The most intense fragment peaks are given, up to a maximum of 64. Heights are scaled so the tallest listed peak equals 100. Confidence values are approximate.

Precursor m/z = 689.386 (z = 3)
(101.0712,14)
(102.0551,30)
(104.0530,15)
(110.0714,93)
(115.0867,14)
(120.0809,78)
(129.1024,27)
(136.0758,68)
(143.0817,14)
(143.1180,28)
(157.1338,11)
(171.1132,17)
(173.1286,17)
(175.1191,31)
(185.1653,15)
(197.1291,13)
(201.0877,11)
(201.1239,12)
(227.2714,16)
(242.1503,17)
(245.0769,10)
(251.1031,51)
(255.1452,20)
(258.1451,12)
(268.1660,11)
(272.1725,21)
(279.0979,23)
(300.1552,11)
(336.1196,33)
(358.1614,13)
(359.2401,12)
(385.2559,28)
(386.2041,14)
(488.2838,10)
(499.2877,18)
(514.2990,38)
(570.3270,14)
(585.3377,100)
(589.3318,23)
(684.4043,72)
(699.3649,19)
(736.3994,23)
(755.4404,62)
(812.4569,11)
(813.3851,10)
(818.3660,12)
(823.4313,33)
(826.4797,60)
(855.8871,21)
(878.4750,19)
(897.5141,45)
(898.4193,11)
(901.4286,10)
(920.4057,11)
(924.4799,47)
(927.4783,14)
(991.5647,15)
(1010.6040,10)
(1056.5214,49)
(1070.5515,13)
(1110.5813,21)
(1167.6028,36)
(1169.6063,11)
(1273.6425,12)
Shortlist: {"LTDLQQKDNLAAANPQVVK": "very likely, 90%"}
Modifications: none | Calculated mass: 2065.1168 Da | Precursor neutral mass: 2065.136 Da
Annotated peaks:
684.4043 y6+
755.4404 y7+
826.4797 y8+
1056.5214 b9+
924.4799 b8-H2O+
897.5141 y9+
129.1024 y1-H2O+
699.3649 b6+
173.1286 y3++
101.0712 imm(Q)
197.1291 b2-H2O+
812.4569 y15++
1169.6063 b10+
1010.6040 y10+

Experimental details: The protease used was trypsin. MS/MS fragmentation: HCD.